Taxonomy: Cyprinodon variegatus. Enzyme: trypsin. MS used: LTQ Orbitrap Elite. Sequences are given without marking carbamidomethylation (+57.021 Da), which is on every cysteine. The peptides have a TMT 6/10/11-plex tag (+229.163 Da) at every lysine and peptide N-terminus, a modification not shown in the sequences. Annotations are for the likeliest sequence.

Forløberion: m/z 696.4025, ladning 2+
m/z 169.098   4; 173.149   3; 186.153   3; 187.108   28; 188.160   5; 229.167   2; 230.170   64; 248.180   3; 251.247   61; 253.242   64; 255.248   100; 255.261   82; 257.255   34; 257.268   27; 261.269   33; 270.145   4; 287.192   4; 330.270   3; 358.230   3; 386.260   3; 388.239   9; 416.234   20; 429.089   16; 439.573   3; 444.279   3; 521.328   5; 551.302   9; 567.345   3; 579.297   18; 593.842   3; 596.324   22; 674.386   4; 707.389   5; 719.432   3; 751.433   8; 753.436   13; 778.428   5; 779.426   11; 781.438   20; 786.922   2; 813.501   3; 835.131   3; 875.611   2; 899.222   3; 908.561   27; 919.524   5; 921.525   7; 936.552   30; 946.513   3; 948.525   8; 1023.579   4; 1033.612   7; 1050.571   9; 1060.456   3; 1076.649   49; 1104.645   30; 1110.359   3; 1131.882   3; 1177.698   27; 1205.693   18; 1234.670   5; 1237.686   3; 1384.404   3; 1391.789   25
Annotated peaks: y2 = 187.108, y6 = 813.501, b1 = 287.192, b2 = 416.234, b3 = 579.297, b4 = 936.552, b5 = 1033.612, b6 = 1104.645, b7 = 1205.693, y2-H2O = 169.098, y3-H2O = 270.145, b4-NH3 = 919.524, a2 = 388.239, a3 = 551.302, a4 = 908.561, a6 = 1076.649, a7 = 1177.698, p = 1391.789, intact tag = 230.170
Sequences that fit:
1. GEYKPATPA 99%
Formula: C58[13C]8H104N12[15N]2O18
Calculated monoisotopic mass: 1390.7862 Da
Error: +3.0 ppm
Share of listed intensity explained: 38%
Neutral mass: 1390.790 Da
Specificity: one end was not made by the enzyme
Order not fixed by the main ion series: P8-A9